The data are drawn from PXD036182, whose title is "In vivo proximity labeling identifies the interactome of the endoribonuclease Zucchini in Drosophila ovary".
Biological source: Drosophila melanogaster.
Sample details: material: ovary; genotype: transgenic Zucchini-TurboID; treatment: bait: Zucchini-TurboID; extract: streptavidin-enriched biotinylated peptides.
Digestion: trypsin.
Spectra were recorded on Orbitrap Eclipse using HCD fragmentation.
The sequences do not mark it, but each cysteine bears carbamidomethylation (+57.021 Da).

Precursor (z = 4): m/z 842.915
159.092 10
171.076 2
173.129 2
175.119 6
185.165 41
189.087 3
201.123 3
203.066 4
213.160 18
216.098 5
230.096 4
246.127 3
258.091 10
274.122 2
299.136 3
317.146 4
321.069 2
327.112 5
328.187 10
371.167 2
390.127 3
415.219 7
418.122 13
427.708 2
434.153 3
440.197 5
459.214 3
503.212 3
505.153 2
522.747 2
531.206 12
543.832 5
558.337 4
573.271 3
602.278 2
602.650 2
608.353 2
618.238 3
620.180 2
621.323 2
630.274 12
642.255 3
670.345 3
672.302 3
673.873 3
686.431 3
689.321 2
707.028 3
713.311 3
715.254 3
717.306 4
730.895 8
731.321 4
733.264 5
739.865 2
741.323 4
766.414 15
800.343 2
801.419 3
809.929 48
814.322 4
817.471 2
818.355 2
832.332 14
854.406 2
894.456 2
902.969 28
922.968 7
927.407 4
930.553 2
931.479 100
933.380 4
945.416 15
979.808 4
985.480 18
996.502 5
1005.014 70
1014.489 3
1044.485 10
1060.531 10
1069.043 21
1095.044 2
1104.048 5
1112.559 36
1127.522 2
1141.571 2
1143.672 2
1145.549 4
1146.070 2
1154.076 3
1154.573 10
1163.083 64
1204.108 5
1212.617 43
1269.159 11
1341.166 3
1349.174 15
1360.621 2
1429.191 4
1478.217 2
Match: LVDSPCCIVTSQFGWSANMERIMKAQALR, near certain, 99%
Molecular formula: C144H234N42O43S4; Theoretical neutral mass: 3367.6298 Da; Bonds covered: 24 of 28; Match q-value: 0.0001; Protein match: Heat shock protein 83 (Hsp83, P02828); Residues: 577-605; Protein's organism: Drosophila melanogaster; Observed mass: 3367.631 Da; Residues whose order the peaks leave open: L1-V2, A25-L28
Annotated peaks:
159.092: imm(W)
171.076: internal TS-H2O
173.129: internal VT-CO
175.119: y1
185.165: a2
189.087: internal TS
201.123: internal VT
203.066: internal DS
213.160: b2
216.098: internal SQ
230.096: internal PC-CO
246.127: internal CI-CO
258.091: internal PC
274.122: internal CI
299.136: internal TSQ-H2O
317.146: internal TSQ
321.069: internal CC
328.187: b3
415.219: b4
418.122: internal PCC
434.153: internal CCI
505.153: internal SPCC
531.206: internal PCCI
543.832: y9 2+
558.337: y5
608.353: y10 2+
621.323: y16 3+
630.274: internal PCCIV
670.345: y17 3+
672.302: b6
673.873: y11 2+
686.431: y6
730.895: y12 2+
731.321: internal PCCIVT
766.414: y13 2+
801.419: y14-NH3 2+
809.929: y14 2+
814.322: b7-H2O
817.471: y7
832.332: b7
894.456: y15-NH3 2+
902.969: y15 2+
922.968: y16-NH3 2+
927.407: b8-H2O
930.553: y8
931.479: y16 2+
945.416: b8
985.480: y25 3+
996.502: y17-NH3 2+
1005.014: y17 2+
1014.489: y26 3+
1044.485: b9
1060.531: y18-NH3 2+
1069.043: y18 2+
1104.048: y19-NH3 2+
1112.559: y19 2+
1127.522: b10-H2O
1154.076: y20-H2O 2+
1154.573: y20-NH3 2+
1163.083: y20 2+
1204.108: y21-NH3 2+
1212.617: y21 2+
1269.159: y22 2+
1349.174: y23 2+
1360.621: b12
1429.191: y24 2+